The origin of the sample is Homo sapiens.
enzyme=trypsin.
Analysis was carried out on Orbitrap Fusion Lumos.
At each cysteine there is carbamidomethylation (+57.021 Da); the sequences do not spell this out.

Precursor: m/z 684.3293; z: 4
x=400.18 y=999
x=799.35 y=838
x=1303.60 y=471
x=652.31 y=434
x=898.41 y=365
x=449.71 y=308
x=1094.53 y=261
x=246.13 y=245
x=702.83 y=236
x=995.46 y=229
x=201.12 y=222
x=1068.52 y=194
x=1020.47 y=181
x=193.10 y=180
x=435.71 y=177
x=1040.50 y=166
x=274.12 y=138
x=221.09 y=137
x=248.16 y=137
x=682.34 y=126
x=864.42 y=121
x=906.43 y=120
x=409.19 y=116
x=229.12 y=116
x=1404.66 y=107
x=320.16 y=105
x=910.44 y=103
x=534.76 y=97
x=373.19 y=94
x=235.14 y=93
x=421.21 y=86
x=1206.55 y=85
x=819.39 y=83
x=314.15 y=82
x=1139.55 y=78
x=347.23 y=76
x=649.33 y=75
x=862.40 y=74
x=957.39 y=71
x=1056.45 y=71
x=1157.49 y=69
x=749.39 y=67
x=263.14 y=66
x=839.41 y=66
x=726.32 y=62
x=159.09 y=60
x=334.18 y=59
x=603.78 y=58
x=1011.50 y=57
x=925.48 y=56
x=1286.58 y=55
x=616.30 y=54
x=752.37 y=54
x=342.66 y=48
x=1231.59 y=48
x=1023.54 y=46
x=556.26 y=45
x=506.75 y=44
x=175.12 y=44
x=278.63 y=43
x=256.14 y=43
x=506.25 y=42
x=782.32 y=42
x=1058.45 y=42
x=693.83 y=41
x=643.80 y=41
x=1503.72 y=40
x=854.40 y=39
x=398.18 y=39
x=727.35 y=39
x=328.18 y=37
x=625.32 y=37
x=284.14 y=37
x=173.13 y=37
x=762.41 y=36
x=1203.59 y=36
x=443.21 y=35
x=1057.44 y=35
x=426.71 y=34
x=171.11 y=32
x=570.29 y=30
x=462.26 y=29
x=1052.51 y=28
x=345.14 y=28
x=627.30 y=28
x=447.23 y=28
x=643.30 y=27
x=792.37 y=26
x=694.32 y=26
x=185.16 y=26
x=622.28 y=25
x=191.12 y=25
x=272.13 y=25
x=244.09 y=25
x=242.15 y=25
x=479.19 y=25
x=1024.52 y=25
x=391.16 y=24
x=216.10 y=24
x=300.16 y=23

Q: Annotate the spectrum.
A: b(7)++ 400.18, b(7) 799.35, y(11) 1303.60, y(11)++ 652.31, b(8) 898.41, b(8)++ 449.71, y(12)++ 702.83, int. VT 201.12, b(10) 1068.52, y(9) 1020.47, int. GY-CO 193.10, int. GY 221.09, y(2) 248.16, y(6) 682.34, y(8) 906.43, b(3) 409.19, y(12) 1404.66, int. GYV 320.16, y(16)-NH3++ 910.44, b(10)++ 534.76, int. YV-CO 235.14, int. GYVT 421.21, y(10) 1206.55, y(7) 819.39, b(5)++ 314.15, y(3) 347.23, y(15)++ 862.40, int. YV 263.14, imm W 159.09, int. LGY 334.18, y(10)++ 603.78, b(9) 1011.50, y(11)-NH3 1286.58, b(11)++ 616.30, y(13)++ 752.37, b(6)++ 342.66, b(11) 1231.59, b(4) 556.26, b(9)++ iso1 506.75, b(4)++ 278.63, int. PW-CO 256.14, b(9)++ 506.25, b(7)-NH3 782.32, y(12)-H2O++ 693.83, y(11)-NH3++ 643.80, y(13) 1503.72, int. PWN 398.18, int. DVL 328.18, y(5) 625.32, int. PW 284.14, int. VT-CO 173.13, a(11) 1203.59, int. LG 171.11, y(4) 462.26, b(5) 627.30, y(11)-H2O++ 643.30, y(12)-NH3++ 694.32, b(2) 272.13, int. AGD 244.09

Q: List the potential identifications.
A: DRHFAGDVLGYVTPWNSHGYDVTK [99%]

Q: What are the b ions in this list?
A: b2, b3, b4, b5, b6, b7, b8, b9, b10 and b11.

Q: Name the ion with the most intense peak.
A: m/z 400.18 is b(7)++: the first 7 residues (DRHFAGD), charge 2+.

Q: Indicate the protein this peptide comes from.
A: Chitinase domain-containing protein 1 (CHID1, Q9BWS9), residues 74 to 97.

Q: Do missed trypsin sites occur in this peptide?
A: Yes, 1; the enzyme did not cut after R2.